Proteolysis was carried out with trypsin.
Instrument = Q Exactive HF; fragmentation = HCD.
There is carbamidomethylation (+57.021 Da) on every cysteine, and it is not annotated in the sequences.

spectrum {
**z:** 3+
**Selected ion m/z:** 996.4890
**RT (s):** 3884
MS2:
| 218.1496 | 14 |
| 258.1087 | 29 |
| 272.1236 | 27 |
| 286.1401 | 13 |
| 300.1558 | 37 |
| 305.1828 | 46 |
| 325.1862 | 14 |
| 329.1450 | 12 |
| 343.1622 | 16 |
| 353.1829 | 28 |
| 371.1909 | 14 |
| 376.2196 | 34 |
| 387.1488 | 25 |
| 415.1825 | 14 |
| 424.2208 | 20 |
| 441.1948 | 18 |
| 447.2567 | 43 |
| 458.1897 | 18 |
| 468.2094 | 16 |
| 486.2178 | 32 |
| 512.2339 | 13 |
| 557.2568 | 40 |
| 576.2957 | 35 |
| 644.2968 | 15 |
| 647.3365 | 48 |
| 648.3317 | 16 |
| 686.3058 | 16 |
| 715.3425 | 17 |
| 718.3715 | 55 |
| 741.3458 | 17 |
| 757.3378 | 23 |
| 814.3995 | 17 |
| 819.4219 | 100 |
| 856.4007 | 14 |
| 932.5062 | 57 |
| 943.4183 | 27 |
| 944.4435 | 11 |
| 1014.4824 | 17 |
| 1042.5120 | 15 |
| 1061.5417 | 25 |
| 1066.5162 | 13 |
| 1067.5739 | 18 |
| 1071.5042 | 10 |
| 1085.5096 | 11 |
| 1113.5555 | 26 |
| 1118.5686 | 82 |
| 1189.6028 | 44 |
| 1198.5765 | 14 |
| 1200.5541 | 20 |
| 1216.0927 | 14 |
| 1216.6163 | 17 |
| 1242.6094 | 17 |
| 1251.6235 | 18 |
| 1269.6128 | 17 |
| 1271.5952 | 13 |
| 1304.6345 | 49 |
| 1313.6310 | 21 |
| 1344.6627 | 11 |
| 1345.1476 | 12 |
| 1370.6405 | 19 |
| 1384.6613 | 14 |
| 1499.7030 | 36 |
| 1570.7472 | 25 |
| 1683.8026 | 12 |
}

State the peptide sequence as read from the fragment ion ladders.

At charge 3+, a precursor m/z of 996.4890 gives a neutral mass of 2986.445 Da.

y series, C-terminal end first, starting from the mass of water plus a proton (19.018):
y2 218.1496: +199.1318 = a gap that may be A + K (this step gives no order)
y3 305.1828: +87.0332 = S
y4 376.2196: +71.0368 = A
y5 447.2567: +71.0371 = A
y6 576.2957: +129.0390 = E
y7 647.3365: +71.0408 = A
y8 718.3715: +71.0350 = A
y9 819.4219: +101.0504 = T
y10 932.5062: +113.0843 = L/I
y11 1061.5417: +129.0355 = E
y12 1118.5686: +57.0269 = G
y13 1189.6028: +71.0342 = A
y14 1304.6345: +115.0317 = D
Step from the final y ion to the whole peptide (MH+): 1682.82 = a gap that this step does not resolve

The b ions, taken from the N-terminus, build up from a proton (1.007):
b? 300.1558: +299.1485 = a gap that may be L/I + W (this step gives no order)
b? 415.1825: +115.0267 = D
b? 486.2178: +71.0353 = A
b? 557.2568: +71.0390 = A
b? 686.3058: +129.0490 = E
b? 757.3378: +71.0320 = A
b? 856.4007: +99.0629 = V
b? 1198.5765: +342.1758 = a gap that may be R + W (this step gives no order)
b? 1269.6128: +71.0363 = A
b? 1370.6405: +101.0277 = T
b? 1499.7030: +129.0625 = E
b? 1570.7472: +71.0442 = A

Across the two ladders, b 1570.7472 to the complement of y 1304.6345: 113.08 = L/I

Result: [299.1485 Da]DAAEAV[342.1758 Da]ATEALDAGELTAAEAAS[199.1318 Da], incomplete where a mass is shown. Each L may be isoleucine.

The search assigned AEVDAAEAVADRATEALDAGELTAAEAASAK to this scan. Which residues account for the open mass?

The gap of 299.1485 is AEV, calculated 299.148.
The gap of 342.1758 is ADR, calculated 342.165.
The gap of 199.1318 is AK, calculated 199.132.
Total: 2986.437 Da calculated, 2986.445 Da from the precursor.

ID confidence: 99%
Assigned peaks: y(2) at 218.1496, internal DAA at 258.1087, internal AAE at 272.1236, internal VDA at 286.1401, b(3) at 300.1558, y(3) at 305.1828, internal AAEA at 343.1622, internal AEAV at 371.1909, y(4) at 376.2196, internal DAAE at 387.1488, b(4) at 415.1825, y(5) at 447.2567, b(5)-H2O at 468.2094, b(5) at 486.2178, b(6) at 557.2568, y(6) at 576.2957, y(14)-NH3++ at 644.2968, y(7) at 647.3365, b(7) at 686.3058, y(8) at 718.3715, b(15)-H2O++ at 741.3458, b(8) at 757.3378, y(9) at 819.4219, b(9) at 856.4007, y(10) at 932.5062, y(11) at 1061.5417, y(22)++ at 1066.5162, y(12) at 1118.5686, y(13) at 1189.6028, b(12) at 1198.5765, y(25)++ at 1216.0927, y(26)-H2O++ at 1242.6094, y(26)++ at 1251.6235, b(13) at 1269.6128, y(14) at 1304.6345, y(28)++ at 1344.6627, b(14) at 1370.6405, b(15) at 1499.7030, b(16) at 1570.7472, b(17) at 1683.8026